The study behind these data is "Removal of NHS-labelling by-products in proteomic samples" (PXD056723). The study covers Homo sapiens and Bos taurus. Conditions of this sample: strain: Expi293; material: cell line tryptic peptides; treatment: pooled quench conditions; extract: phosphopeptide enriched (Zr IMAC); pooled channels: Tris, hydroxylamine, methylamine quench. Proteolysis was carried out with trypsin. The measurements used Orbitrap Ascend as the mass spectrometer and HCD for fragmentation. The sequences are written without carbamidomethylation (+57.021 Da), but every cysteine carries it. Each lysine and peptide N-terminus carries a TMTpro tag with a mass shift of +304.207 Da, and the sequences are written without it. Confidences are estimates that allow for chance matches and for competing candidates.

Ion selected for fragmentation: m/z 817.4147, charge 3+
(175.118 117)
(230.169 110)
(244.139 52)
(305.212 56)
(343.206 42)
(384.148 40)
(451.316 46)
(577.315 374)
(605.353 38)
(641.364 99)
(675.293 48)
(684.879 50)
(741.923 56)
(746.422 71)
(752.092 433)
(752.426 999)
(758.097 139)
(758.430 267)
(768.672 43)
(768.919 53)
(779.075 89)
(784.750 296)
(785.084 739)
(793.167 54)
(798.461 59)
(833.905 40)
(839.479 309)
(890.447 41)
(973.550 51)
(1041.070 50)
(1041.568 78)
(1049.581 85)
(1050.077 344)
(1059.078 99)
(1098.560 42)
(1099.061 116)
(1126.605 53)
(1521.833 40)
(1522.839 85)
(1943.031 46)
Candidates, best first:
* TAQEKDSLIT(+79.97)PHVS(+79.97)R (95%)
Molecular formula: C87[13C]14H172N24[15N]4O37P2
Calculated mass: 2449.2265 Da
Cleavages seen: 5 of 14
Order taken from the database: T1-Q3, E4-D6, L8-T10, P11-S14
Fragment annotation: 175.118 is y1 | 244.139 is y2-H3PO4 | 305.212 is tag ion | 343.206 is y3-H3PO4 | 577.315 is y5-H3PO4 | 605.353 is b3 | 641.364 is b6(2+) | 675.293 is y5 | 684.879 is b7(2+) | 784.750 is p-H3PO4(3+) | 785.084 is p-H3PO4(3+) M+1 | 839.479 is b10-H3PO4(2+)